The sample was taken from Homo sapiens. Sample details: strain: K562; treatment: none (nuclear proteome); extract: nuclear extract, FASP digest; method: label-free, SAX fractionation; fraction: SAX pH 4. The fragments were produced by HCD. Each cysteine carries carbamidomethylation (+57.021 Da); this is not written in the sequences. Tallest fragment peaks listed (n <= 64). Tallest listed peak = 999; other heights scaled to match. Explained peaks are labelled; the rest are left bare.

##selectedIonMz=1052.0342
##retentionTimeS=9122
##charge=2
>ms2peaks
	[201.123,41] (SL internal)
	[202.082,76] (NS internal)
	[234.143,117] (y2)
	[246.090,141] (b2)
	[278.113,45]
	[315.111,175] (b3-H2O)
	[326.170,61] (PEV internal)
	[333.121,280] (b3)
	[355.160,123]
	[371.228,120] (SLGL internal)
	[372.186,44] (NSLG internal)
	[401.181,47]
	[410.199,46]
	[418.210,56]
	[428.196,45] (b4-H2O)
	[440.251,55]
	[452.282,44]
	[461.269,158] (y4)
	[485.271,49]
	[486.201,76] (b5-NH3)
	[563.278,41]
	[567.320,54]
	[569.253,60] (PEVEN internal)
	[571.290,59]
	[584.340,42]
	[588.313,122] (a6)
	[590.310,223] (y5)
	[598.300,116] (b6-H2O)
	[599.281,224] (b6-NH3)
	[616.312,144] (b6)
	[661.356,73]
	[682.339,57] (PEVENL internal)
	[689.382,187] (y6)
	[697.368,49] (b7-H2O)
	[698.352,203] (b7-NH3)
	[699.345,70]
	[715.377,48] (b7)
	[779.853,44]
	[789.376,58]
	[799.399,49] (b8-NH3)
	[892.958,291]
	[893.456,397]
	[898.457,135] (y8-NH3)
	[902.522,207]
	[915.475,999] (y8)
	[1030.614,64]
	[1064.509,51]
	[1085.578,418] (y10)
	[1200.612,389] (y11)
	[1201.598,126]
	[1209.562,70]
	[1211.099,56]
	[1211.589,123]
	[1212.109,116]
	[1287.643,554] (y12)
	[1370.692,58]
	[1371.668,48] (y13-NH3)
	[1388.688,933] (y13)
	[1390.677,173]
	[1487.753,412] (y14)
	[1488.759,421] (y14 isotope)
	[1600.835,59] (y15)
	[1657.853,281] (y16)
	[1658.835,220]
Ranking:
#1 MNSLGLVTSN(+0.98)GLPEVENLSK (confidence 99%)
Mods: deamidation on N10 | Taxon: Homo sapiens | Order not shown by the fragments: M1-N2, G11-L12, P13-E14, N17-L18, S19-K20